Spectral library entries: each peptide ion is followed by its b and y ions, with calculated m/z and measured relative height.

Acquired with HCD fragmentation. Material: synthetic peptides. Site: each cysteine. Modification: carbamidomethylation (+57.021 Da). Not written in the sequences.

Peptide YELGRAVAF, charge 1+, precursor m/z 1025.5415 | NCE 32
(237.123, 0.04) y2
(293.113, 0.41) b2
(406.197, 0.14) b3
(463.219, 0.07) b4
(563.330, 0.07) y5
(619.320, 0.65) b5
(620.352, 0.06) y6
(690.357, 0.17) b6
(733.436, 1.00) y7
(789.425, 0.15) b7
(860.462, 0.32) b8
(862.478, 0.05) y8

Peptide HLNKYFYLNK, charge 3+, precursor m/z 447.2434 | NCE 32
(147.113, 0.36) y1
(247.148, 0.11) b4²⁺
(251.150, 1.00) b2
(261.156, 0.91) y2
(328.679, 0.38) b5²⁺
(342.689, 0.02) y5²⁺
(365.193, 0.21) b3
(374.240, 0.55) y3
(402.214, 0.18) b6²⁺
(424.221, 0.09) y6²⁺
(483.745, 0.11) b7²⁺
(488.269, 0.02) y7²⁺
(493.288, 0.38) b4
(537.303, 0.75) y4
(540.287, 0.04) b8²⁺
(545.290, 0.05) y8²⁺
(597.309, 0.04) b9²⁺
(601.832, 0.02) y9²⁺
(656.352, 0.11) b5
(684.372, 0.62) y5
(803.420, 0.09) b6
(847.435, 0.16) y6
(966.483, 0.05) b7
(975.530, 0.04) y7

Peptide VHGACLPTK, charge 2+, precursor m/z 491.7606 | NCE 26
(147.113, 0.05) y1
(237.135, 0.51) b2
(294.156, 0.03) b3
(345.213, 0.14) y3
(365.193, 0.01) b4
(442.226, 0.90) y8²⁺
(618.328, 0.01) y5
(638.308, 0.07) b6
(689.365, 0.05) y6
(746.387, 1.00) y7
(836.408, 0.01) b8
(883.445, 0.01) y8

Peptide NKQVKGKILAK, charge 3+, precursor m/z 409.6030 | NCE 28
(147.113, 1.00) y1
(218.150, 0.21) y2
(243.145, 0.12) b2
(315.221, 0.16) y6²⁺
(331.234, 0.14) y3
(371.204, 0.13) b3
(379.268, 0.09) y7²⁺
(392.245, 0.42) b7²⁺
(428.803, 0.09) y8²⁺
(444.318, 0.15) y4
(448.787, 0.09) b8²⁺
(470.272, 0.14) b4
(492.832, 0.37) y9²⁺
(505.329, 0.15) b9²⁺
(540.848, 0.21) b10²⁺
(572.413, 0.04) y5
(629.434, 0.31) y6
(757.529, 0.06) y7
(856.598, 0.05) y8

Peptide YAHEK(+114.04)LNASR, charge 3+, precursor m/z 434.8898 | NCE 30
(175.119, 0.15) y1
(235.108, 0.08) b2
(262.151, 0.26) y2
(280.661, 0.02) y5²⁺
(333.188, 0.70) y3
(372.167, 0.19) b3
(428.719, 0.07) b6²⁺
(447.231, 1.00) y4
(501.209, 0.17) b4
(534.781, 0.24) y8²⁺
(560.315, 0.28) y5
(570.299, 0.20) y9²⁺
(743.347, 0.10) b5
(802.453, 0.06) y6
(856.431, 0.06) b6
(931.496, 0.10) y7

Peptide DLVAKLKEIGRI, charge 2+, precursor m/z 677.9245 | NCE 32
(132.102, 0.05) y1
(229.118, 0.90) b2
(288.203, 0.03) y2
(328.187, 0.78) b3
(345.224, 0.19) y3
(358.227, 0.01) y6²⁺
(399.224, 0.29) b4
(414.769, 0.03) y7²⁺
(458.309, 0.31) y4
(478.816, 0.32) y8²⁺
(505.816, 0.01) b9²⁺
(514.335, 0.70) y9²⁺
(527.319, 0.07) b5
(563.869, 0.69) y10²⁺
(587.351, 0.44) y5
(612.377, 0.24) b11²⁺
(620.411, 0.40) y11²⁺
(640.403, 0.34) b6
(715.446, 0.92) y6
(768.498, 0.04) b7
(828.530, 1.00) y7
(897.540, 0.07) b8
(956.625, 0.46) y8
(1010.624, 0.07) b9
(1027.662, 0.57) y9
(1126.731, 0.10) y10

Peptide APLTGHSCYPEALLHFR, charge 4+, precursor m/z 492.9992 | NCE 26
(169.097, 0.28) b2
(175.119, 0.04) y1
(230.127, 0.13) y3²⁺
(282.181, 0.04) b3
(286.669, 0.09) y4²⁺
(289.158, 0.03) b6²⁺
(322.187, 0.12) y2
(328.187, 0.04) y8³⁺
(343.211, 0.08) y5²⁺
(378.729, 0.12) y6²⁺
(459.246, 0.42) y3
(464.896, 0.03) y11³⁺
(491.777, 0.38) y8²⁺
(510.582, 0.10) y12³⁺
(529.589, 0.11) y13³⁺
(563.272, 0.52) y14³⁺
(572.330, 0.30) y4
(573.309, 0.15) y9²⁺
(600.966, 1.00) y15³⁺
(607.269, 0.26) b11²⁺
(633.317, 0.37) y16³⁺
(642.788, 0.09) b12²⁺
(685.414, 0.13) y5
(696.840, 0.09) y11²⁺
(756.452, 0.13) y6
(765.370, 0.02) y12²⁺
(793.880, 0.05) y13²⁺
(844.404, 0.05) y14²⁺
(885.494, 0.06) y7
(982.547, 0.12) y8
(987.435, 0.03) b9
(1213.531, 0.02) b11

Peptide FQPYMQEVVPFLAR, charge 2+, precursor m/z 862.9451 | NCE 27
(175.119, 0.03) y1
(246.156, 0.03) y2
(276.134, 0.33) b2
(359.240, 0.01) y3
(373.187, 0.01) b3
(536.250, 0.02) b4
(595.324, 0.03) y10²⁺
(603.361, 0.45) y5
(667.291, 0.03) b5
(702.430, 0.23) y6
(725.382, 1.00) y12²⁺
(795.349, 0.01) b6
(801.498, 0.20) y7
(924.392, 0.01) b7
(930.541, 0.21) y8
(1023.460, 0.02) b8
(1058.599, 0.25) y9
(1122.529, 0.02) b9
(1189.640, 0.21) y10
(1352.703, 0.06) y11
(1449.756, 0.47) y12

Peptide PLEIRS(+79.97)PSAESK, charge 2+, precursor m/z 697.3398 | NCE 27
(147.113, 0.27) y1
(211.144, 0.25) b2
(234.145, 1.00) y2
(340.187, 0.36) b3
(363.187, 0.28) y3
(434.225, 0.15) y4
(453.271, 0.07) b4
(527.750, 0.08) y9²⁺
(580.771, 0.12) b10²⁺
(592.271, 0.16) y10²⁺
(609.372, 0.17) b5
(618.309, 0.98) y6
(624.287, 0.11) b11²⁺
(776.370, 0.14) b6
(785.308, 0.12) y7
(941.409, 0.14) y8
(1031.492, 0.09) b9
(1054.493, 0.12) y9
(1160.535, 0.59) b10
(1183.535, 0.11) y10
(1247.567, 0.08) b11

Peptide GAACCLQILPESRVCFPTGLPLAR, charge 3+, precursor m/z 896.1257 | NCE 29
(129.066, 0.02) b2
(175.119, 0.05) y1
(200.103, 0.04) b3
(360.134, 0.06) b4
(412.753, 0.01) y8²⁺
(456.293, 0.03) y4
(520.164, 0.04) b5
(633.248, 0.07) b6
(693.887, 0.02) y12²⁺
(727.446, 0.01) y7
(737.403, 0.17) y13²⁺
(761.307, 0.06) b7
(801.925, 0.02) y14²⁺
(824.499, 0.09) y8
(850.451, 1.00) y15²⁺
(874.391, 0.08) b8
(906.993, 0.63) y16²⁺
(963.535, 0.47) y17²⁺
(971.567, 0.02) y9
(987.475, 0.02) b9
(1027.564, 0.48) y18²⁺
(1084.106, 0.25) y19²⁺
(1131.598, 0.02) y10
(1164.122, 0.19) y20²⁺
(1230.666, 0.02) y11
(1244.137, 0.05) y21²⁺
(1279.656, 0.01) y22²⁺